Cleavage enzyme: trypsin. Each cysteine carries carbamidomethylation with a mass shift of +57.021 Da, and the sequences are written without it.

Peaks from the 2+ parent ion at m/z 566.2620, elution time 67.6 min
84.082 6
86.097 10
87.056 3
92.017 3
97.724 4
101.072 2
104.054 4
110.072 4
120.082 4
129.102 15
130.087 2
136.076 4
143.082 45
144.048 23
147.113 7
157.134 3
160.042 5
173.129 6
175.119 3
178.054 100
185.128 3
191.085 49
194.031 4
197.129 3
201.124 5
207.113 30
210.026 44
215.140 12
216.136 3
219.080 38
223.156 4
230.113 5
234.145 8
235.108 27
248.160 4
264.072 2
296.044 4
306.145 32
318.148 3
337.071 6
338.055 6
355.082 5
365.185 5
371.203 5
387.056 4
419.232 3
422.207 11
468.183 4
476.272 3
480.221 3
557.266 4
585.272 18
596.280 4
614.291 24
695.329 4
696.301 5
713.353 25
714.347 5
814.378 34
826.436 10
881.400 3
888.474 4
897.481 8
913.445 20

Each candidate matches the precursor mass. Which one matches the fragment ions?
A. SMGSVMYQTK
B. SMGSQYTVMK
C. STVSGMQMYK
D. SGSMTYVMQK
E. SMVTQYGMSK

Candidate E. Ion matches (b and y): 4 for A, 3 for B, 1 for C, 1 for D and 9 for E.

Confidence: 0.99
Ions assigned:
84.08: Imm-K-NH3
101.07: Imm-Q
104.05: Imm-M
129.10: y1-H2O
130.09: y1-NH3
136.08: Imm-Y
147.11: y1
191.09: a2
216.14: y2-H2O
219.08: b2
234.15: y2
318.15: b3
365.19: y3
422.21: y4
585.27: y5
696.30: y6-NH3
814.38: y7
913.45: y8
Looks chimeric with: SFALVGGEHSK/2 at m/z 566.29, with b2 235.11, b3 306.15, y3 371.20, b4 419.23, y5 557.27, y6 614.29, y9 897.48